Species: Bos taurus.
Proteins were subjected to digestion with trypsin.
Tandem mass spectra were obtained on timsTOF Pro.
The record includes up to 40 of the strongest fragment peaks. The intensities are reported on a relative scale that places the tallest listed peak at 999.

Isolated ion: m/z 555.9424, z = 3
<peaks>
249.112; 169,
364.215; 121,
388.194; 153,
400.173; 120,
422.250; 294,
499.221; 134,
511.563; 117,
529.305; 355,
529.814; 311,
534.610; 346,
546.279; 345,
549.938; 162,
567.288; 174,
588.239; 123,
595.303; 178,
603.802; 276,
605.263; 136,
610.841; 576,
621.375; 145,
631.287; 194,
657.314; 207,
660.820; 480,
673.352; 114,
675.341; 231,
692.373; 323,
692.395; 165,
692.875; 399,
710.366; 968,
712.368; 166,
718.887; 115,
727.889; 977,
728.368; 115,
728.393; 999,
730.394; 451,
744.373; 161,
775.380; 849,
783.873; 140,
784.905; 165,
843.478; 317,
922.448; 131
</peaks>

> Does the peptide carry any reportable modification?
Yes. To be listed: oxidation on M2.

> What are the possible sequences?
1. VM[Oxidation]VNGNLFTQYAHR [99%]

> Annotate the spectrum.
{"y6^2+": 388.194, "precursor-CH4SO^3+": 534.610, "y4": 546.279, "precursor-H2O^3+": 549.938, "b6-CH4SO": 567.288, "y10^2+": 603.802, "b6": 631.287, "y5-NH3": 657.314, "y11^2+": 660.820, "y12^2+": 710.366, "b7": 744.373, "y6": 775.380, "y13^2+": 783.873, "y7": 922.448}

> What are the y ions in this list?
y4, y6, y7, y10, y11, y12 and y13.